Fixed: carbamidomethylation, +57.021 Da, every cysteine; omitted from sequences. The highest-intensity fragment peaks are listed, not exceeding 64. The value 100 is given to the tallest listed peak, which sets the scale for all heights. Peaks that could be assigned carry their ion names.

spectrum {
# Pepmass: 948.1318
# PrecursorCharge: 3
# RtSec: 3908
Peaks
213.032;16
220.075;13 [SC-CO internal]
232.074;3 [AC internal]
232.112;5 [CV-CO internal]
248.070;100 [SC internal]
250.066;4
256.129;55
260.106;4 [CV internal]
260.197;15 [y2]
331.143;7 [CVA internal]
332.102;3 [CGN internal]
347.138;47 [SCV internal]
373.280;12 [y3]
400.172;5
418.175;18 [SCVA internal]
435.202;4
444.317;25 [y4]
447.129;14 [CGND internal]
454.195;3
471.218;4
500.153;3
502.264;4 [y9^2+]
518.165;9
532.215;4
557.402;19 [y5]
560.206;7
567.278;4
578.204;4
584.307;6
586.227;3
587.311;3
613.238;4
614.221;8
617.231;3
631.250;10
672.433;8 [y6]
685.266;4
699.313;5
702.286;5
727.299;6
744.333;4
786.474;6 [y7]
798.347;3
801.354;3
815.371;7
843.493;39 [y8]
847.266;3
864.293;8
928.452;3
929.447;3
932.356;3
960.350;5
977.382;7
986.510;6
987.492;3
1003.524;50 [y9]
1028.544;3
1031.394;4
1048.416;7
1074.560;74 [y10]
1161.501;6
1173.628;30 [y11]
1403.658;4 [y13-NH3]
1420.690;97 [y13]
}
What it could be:
#1 SGDLFVHPLWNRSCVACGNDIALIK | 0.90
Modified residues: only the fixed ones
Precursor mass error: -11.2 ppm
Matched intensity: 70%
Neutral mass: 2841.374 Da
Peptide ends: one end was not made by the enzyme
Order not fixed by the main ion series: S1-R12, S13-C14, I24-K25

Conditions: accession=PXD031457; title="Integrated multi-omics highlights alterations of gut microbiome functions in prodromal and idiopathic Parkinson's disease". Sample conditions: organism: human gut metagenome; material: feces. Digestion: trypsin. Recorded on Q Exactive HF.